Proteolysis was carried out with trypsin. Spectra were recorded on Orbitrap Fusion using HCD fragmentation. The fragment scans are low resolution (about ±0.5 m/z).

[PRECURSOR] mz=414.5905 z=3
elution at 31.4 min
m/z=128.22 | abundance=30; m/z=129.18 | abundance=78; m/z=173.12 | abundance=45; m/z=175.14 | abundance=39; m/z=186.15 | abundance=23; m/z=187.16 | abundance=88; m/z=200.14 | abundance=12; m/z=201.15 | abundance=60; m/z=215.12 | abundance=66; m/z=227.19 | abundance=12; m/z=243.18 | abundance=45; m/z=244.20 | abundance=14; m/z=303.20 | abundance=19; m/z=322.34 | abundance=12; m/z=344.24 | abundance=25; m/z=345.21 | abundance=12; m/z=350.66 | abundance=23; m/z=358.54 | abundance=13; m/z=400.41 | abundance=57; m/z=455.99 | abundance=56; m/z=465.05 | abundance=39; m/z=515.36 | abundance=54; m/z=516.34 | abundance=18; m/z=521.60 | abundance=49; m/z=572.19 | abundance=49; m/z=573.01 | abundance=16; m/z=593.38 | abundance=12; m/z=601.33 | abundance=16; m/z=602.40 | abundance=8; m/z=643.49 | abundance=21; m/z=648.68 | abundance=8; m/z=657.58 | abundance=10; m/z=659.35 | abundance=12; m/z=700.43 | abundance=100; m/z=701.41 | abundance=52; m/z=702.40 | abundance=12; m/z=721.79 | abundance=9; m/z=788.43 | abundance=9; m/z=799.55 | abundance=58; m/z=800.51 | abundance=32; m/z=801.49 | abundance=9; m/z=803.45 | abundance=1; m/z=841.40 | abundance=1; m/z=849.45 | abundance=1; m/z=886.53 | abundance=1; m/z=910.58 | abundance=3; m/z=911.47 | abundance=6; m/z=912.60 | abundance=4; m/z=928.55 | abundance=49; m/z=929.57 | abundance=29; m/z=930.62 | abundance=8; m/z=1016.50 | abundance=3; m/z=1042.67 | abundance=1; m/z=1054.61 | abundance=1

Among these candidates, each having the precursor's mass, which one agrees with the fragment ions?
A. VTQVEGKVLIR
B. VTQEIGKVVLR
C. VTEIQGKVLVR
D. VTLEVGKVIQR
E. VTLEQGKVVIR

D, which is VTLEVGKVIQR.

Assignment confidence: almost certain
Matched peaks: 700.43 -> y6, 215.12 -> y5^3+, 201.15 -> b2, 799.55 -> y7, 400.41 -> y7^2+, 515.36 -> y4, 701.41 -> y6 13C, 521.60 -> y9^2+, 572.19 -> y10^2+, 928.55 -> y8, 173.12 -> a2, 175.14 -> y1, 465.05 -> y8^2+, 800.51 -> y7 13C, 929.57 -> y8 13C, 350.66 -> y6^2+, 643.49 -> y5, 303.20 -> y2, 516.34 -> y4 13C, 322.34 -> y5^2+, 911.47 -> y8-NH3, 912.60 -> y8-NH3 13C, 910.58 -> y8-H2O